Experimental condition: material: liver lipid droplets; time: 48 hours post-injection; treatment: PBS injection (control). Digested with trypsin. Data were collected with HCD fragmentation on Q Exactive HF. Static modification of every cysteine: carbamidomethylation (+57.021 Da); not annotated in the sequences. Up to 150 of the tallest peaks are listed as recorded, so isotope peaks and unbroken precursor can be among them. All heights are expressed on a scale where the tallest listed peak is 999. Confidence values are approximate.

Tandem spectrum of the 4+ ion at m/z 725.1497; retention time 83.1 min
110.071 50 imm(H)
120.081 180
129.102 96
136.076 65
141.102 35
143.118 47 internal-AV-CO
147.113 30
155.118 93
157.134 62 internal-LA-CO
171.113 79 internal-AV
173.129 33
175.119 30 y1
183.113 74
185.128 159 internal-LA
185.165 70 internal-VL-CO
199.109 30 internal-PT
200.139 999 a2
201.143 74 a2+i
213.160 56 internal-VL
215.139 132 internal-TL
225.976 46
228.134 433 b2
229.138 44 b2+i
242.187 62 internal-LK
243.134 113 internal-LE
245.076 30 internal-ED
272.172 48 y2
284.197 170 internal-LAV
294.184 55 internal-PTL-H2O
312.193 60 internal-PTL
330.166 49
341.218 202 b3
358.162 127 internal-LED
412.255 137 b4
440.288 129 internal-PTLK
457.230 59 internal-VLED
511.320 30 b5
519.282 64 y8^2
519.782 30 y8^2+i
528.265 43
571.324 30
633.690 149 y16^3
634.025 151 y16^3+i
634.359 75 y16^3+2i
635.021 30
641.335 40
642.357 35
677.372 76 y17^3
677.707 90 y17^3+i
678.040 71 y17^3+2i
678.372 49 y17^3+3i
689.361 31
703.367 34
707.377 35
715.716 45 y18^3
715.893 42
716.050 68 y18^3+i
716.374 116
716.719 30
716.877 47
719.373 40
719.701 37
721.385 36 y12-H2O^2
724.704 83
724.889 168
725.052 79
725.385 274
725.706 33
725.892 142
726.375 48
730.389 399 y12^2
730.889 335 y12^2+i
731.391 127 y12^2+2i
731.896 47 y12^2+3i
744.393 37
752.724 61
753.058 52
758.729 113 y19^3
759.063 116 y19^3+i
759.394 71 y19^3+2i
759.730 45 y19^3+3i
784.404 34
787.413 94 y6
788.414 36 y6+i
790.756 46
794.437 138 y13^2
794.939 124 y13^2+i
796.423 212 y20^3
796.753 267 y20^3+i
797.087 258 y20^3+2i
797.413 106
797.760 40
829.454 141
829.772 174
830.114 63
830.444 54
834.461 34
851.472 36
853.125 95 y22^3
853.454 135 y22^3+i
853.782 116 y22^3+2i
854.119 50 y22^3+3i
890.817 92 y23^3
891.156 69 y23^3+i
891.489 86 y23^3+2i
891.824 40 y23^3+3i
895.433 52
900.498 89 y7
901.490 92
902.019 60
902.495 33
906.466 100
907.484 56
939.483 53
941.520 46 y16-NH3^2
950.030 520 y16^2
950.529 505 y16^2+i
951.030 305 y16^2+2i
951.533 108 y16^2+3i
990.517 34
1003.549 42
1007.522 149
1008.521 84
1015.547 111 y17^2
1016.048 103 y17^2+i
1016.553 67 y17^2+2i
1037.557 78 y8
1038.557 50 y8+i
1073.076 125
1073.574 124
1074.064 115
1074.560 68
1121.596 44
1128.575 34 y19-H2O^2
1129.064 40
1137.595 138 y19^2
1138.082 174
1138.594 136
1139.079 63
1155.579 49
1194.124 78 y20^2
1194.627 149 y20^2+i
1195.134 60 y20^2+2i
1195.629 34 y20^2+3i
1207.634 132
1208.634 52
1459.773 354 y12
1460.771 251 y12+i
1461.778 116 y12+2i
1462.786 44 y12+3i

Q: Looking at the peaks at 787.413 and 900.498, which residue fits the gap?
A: The step is 113.085; leucine or isoleucine (L/I) has residue mass 113.084 and matches it.

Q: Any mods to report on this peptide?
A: No.

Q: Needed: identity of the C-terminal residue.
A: Arginine, i.e. R.

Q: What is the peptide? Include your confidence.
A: NILAVLEDMPTLKPPIDHLCELLPR
ID confidence: 0.99

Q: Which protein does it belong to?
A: NADPH--cytochrome P450 reductase (POR, A0A2U9B5W8), residues 766 to 790; it is shared, with other genes numbering 1.

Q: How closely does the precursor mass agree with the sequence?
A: A theoretical m/z of 725.1461 puts the error at +4.9 ppm.

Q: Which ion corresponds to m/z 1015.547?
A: For m/z 1015.547, the assignment is y17^2: the last 17 residues (MPTLKPPIDHLCELLPR), charge 2+.